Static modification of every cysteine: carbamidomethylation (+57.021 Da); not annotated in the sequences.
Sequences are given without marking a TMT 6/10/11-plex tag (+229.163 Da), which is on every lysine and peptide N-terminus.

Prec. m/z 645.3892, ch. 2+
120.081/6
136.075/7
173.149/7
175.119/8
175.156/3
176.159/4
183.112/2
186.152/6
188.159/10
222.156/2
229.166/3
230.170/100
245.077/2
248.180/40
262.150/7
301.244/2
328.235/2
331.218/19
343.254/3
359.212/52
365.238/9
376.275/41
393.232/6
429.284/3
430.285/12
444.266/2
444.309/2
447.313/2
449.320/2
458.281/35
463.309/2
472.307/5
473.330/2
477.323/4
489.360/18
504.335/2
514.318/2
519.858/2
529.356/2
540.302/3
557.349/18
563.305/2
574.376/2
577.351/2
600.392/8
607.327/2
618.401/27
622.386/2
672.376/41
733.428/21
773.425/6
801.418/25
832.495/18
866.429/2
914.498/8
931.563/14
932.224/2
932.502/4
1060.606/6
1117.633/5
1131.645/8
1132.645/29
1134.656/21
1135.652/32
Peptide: EVVDELK (confidence 0.99)
Error: -0.4 ppm; Matched intensity: 63%; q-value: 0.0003; Source protein: EPM2A-interacting protein 1 (EPM2AIP1, Q7L775); Order not fixed by the main ion series: none
Interpreted peaks: {"cleaved tag": 230.17, "int. DE": 245.08, "a(1)": 331.22, "b(1)": 359.21, "y(1)": 376.28, "a(2)": 430.29, "b(2)": 458.28, "y(2)": 489.36, "a(3)": 529.36, "b(3)": 557.35, "y(3)-H2O": 600.39, "y(3)": 618.40, "b(4)": 672.38, "y(4)": 733.43, "a(5)": 773.43, "b(5)": 801.42, "y(5)": 832.50, "b(6)": 914.50, "y(6)": 931.56}

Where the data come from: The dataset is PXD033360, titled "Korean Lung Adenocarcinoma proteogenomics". Derived from Homo sapiens. Sample conditions: material: lung tissue; clinical group: never-smoker lung adenocarcinoma without EGFR or ALK alteration; extract: tryptic peptides, high-pH reversed-phase fraction, global proteome; fraction: 21. Enzyme: trypsin. MS2 spectra: HCD, acquired on Q Exactive.